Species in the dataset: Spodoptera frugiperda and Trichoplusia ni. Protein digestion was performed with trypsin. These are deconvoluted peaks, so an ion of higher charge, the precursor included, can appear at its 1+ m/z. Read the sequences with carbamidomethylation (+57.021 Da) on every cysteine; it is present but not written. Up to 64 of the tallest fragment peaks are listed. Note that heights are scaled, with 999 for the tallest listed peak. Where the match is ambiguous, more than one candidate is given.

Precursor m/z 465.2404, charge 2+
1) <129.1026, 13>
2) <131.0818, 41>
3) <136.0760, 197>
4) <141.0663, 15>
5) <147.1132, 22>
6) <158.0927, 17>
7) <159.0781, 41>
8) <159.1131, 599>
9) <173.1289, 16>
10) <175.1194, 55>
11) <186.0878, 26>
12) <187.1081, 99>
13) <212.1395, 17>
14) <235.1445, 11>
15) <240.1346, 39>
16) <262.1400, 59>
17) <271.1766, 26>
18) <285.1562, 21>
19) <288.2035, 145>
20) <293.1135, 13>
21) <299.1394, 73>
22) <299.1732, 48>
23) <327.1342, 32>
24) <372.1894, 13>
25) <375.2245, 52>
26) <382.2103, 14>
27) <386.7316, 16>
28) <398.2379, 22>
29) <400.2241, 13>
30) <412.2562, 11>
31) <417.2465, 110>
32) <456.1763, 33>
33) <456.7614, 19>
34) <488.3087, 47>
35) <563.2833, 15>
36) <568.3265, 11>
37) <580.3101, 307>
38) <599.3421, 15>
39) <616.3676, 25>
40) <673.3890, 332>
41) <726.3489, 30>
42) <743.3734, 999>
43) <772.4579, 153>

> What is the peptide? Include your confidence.
SVYYELR
Confidence: secure, 99%

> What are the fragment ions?
ion	m/z
immonium Y	136.08
y1-17	158.09
a2	159.11
y1	175.12
b2	187.11
y2-17	271.18
y2	288.20
YE internal	293.11
YY-28 internal	299.14
YY internal	327.13
y5^2	372.19
y3-17	400.22
y3	417.25
YYE internal	456.18
y4-17	563.28
y4	580.31
y5-17	726.35
y5	743.37